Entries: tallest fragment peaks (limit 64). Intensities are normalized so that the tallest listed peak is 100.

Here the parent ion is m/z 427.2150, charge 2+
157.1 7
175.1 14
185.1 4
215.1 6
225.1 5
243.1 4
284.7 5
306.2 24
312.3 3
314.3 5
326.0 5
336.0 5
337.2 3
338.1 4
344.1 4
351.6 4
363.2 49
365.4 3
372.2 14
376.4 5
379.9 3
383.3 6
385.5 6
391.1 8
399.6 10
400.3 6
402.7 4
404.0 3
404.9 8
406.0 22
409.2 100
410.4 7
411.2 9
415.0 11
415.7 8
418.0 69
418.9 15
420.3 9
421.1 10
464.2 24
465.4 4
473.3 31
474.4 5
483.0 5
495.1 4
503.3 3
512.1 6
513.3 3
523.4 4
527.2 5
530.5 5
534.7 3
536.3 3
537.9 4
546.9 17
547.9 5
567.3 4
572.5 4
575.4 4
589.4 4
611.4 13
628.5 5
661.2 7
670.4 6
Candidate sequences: {"ELFTGMR": "highly likely"}
Calculated monoisotopic mass: 852.4164 Da
Precursor error: -1.1 ppm
Share of listed intensity explained: 40%
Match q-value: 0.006
Peaks accounted for:
157.1 7 y(1)-H2O
175.1 14 y(1)
185.1 4 ?
215.1 6 a(2)
225.1 5 b(2)-H2O
243.1 4 b(2)
284.7 5 ?
306.2 24 y(2)
312.3 3 ?
314.3 5 ?
326.0 5 ?
336.0 5 ?
337.2 3 ?
338.1 4 ?
344.1 4 ?
351.6 4 ?
363.2 49 y(3)
365.4 3 ?
372.2 14 b(3)-H2O
376.4 5 ?
379.9 3 ?
383.3 6 ?
385.5 6 ?
391.1 8 ?
399.6 10 ?
400.3 6 ?
402.7 4 ?
404.0 3 ?
404.9 8 ?
406.0 22 ?
409.2 100 ?
410.4 7 ?
411.2 9 ?
415.0 11 ?
415.7 8 ?
418.0 69 precursor-H2O²⁺
418.9 15 ?
420.3 9 ?
421.1 10 ?
464.2 24 y(4)
465.4 4 y(4) 13C
473.3 31 b(4)-H2O
474.4 5 b(4)-H2O 13C
483.0 5 ?
495.1 4 ?
503.3 3 ?
512.1 6 ?
513.3 3 ?
523.4 4 ?
527.2 5 ?
530.5 5 ?
534.7 3 ?
536.3 3 ?
537.9 4 ?
546.9 17 ?
547.9 5 ?
567.3 4 ?
572.5 4 ?
575.4 4 ?
589.4 4 ?
611.4 13 y(5)
628.5 5 ?
661.2 7 ?
670.4 6 ?

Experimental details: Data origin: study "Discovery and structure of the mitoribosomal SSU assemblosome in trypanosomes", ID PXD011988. Organism(s): Trypanosoma brucei brucei TREU927. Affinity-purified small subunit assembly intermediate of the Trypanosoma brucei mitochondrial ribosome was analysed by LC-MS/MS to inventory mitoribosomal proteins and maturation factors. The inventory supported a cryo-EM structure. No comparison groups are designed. Sample conditions: strain: TREU927; material: affinity-purified mitoribosomal small subunit assembly intermediate. Digestion protease: trypsin. MS/MS acquired on LTQ Orbitrap Elite. Expect fragment mass errors of up to 0.5 m/z.